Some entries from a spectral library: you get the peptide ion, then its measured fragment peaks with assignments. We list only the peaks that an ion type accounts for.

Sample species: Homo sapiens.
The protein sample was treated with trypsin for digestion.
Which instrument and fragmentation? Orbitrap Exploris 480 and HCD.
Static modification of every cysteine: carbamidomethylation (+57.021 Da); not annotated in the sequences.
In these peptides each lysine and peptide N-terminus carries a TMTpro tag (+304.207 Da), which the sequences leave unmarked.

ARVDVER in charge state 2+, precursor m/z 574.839
• 112.087 ... 13 <immonium R-NH3>
• 157.108 ... 6 <y(1)-H2O>
• 158.092 ... 10 <y(1)-NH3>
• 175.119 ... 100 <y(1)>
• 215.102 ... 3 <VD internal>
• 229.118 ... 4 <VE internal>
• 287.135 ... 4 <y(2)-NH3>
• 304.161 ... 4 <y(2)>
• 373.728 ... 16 <b(4)²⁺>
• 376.252 ... 5 <b(1)>
• 403.230 ... 63 <y(3)>
• 487.786 ... 6 <b(6)²⁺>
• 501.230 ... 4 <y(4)-NH3>
• 515.327 ... 5 <b(2)-NH3>
• 518.257 ... 5 <y(4)>
• 532.353 ... 6 <b(2)>
• 565.833 ... 12 <p-H2O²⁺>
• 566.326 ... 66 <p-NH3²⁺>
• 603.427 ... 3 <a(3)>
• 614.394 ... 3 <b(3)-NH3>
• 617.325 ... 8 <y(5)>
• 729.422 ... 24 <b(4)-NH3>
• 746.448 ... 51 <b(4)>
• 828.491 ... 5 <b(5)-NH3>
• 845.518 ... 4 <b(5)>
Certainty: 99%

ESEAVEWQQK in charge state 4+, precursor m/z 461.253
• 159.092 ... 20 <immonium W>
• 305.214 ... 20 <whole tag>
• 406.262 ... 8 <a(1)>
• 433.309 ... 18 <y(1)-H2O>
• 434.257 ... 14 <b(1)>
• 451.320 ... 100 <y(1)>
• 503.278 ... 7 <b(2)-H2O>
• 521.289 ... 9 <b(2)>
• 562.351 ... 7 <y(2)-NH3>
• 579.379 ... 7 <y(2)>
• 650.332 ... 14 <b(3)>
• 690.409 ... 5 <y(3)-NH3>
• 703.360 ... 5 <b(4)-H2O>
• 721.369 ... 49 <b(4)>
Certainty: 99%